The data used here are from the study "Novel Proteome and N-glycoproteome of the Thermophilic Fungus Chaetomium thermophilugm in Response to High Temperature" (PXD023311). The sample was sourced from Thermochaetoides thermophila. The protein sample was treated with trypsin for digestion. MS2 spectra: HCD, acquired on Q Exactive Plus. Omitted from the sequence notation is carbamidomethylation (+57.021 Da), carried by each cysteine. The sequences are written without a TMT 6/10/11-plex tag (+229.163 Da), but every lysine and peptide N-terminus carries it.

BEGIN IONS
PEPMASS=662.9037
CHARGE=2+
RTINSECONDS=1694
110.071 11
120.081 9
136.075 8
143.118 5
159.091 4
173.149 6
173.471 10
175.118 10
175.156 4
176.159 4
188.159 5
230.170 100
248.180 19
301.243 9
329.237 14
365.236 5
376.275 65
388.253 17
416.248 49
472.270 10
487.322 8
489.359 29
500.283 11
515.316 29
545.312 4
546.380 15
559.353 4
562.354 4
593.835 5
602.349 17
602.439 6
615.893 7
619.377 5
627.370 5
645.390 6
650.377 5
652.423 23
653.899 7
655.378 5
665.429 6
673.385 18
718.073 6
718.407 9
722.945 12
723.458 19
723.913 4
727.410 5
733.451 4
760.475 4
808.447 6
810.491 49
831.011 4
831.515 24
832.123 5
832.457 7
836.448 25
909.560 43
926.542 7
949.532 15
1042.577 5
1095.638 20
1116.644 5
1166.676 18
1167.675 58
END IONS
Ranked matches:
- WVSAYLK	almost certain, 99%
Modifications: only the fixed ones | Chemical formula: C59[13C]8H103N11[15N]2O14 | Monoisotopic mass: 1323.7957 Da | Backbone bonds with an ion: 6 of 6 | Stretches of unproven order: none
Peak annotations:
mz,ion
136.08,imm. Y
159.09,imm. W
230.17,intact tag
376.28,y1
388.25,a1
416.25,b1
487.32,a2
489.36,y2
515.32,b2
602.35,b3
645.39,a4
652.42,y3
653.90,parent-H2O++
655.38,b4-H2O
673.39,b4
723.46,y4
810.49,y5
836.45,b5
909.56,y6
949.53,b6